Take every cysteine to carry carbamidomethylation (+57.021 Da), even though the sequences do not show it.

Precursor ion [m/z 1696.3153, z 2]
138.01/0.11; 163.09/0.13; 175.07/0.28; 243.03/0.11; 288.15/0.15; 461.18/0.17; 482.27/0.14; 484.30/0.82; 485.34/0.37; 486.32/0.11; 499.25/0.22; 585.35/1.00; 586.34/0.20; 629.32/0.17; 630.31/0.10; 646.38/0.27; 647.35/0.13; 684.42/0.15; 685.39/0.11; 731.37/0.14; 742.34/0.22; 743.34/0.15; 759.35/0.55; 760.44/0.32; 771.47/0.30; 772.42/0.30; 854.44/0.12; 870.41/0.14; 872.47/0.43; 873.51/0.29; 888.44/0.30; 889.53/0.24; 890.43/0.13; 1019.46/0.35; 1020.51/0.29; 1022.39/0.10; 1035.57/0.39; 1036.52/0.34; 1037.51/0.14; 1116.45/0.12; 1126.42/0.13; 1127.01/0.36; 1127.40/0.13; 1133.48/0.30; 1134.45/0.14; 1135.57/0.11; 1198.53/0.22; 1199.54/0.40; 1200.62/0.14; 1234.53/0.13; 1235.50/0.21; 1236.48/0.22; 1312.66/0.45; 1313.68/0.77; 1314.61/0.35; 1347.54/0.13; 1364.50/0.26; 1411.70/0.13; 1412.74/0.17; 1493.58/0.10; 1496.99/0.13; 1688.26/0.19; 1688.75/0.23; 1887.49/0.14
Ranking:
1) GKNQAFIEMNTEEAANTMVNYYTSVTPVLR (99%)
Modified residues: none; Chemical formula: C147H231N39O49S2; Intensity explained: 56%; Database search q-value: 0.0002; From protein: Polypyrimidine tract-binding protein 1 (PTBP1, P26599); Residues: 93-122; Taxon: Homo sapiens
Peaks accounted for: 175.07 is y1, 288.15 is y2, 482.27 is b5-NH3, 484.30 is y4, 499.25 is b5, 585.35 is y5, 586.34 is y5 isotope, 629.32 is b6-NH3, 646.38 is b6, 647.35 is b6 isotope, 684.42 is y6, 731.37 is a7, 742.34 is b7-NH3, 759.35 is b7, 760.44 is b7 isotope, 771.47 is y7, 854.44 is y8-H2O, 870.41 is b8-H2O, 872.47 is y8, 873.51 is y8 isotope, 888.44 is b8, 1019.46 is b9, 1035.57 is y9, 1116.45 is b10-NH3, 1133.48 is b10, 1134.45 is b10 isotope, 1198.53 is y10, 1234.53 is b11, 1312.66 is y11, 1411.70 is y12, 1688.26 is precursor-NH3++

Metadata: Species sampled: Homo sapiens. Digest: trypsin. The instrument in this experiment was Orbitrap Fusion Lumos; ions were fragmented by HCD. Fragments were measured at unit resolution, so match them within 0.5 m/z.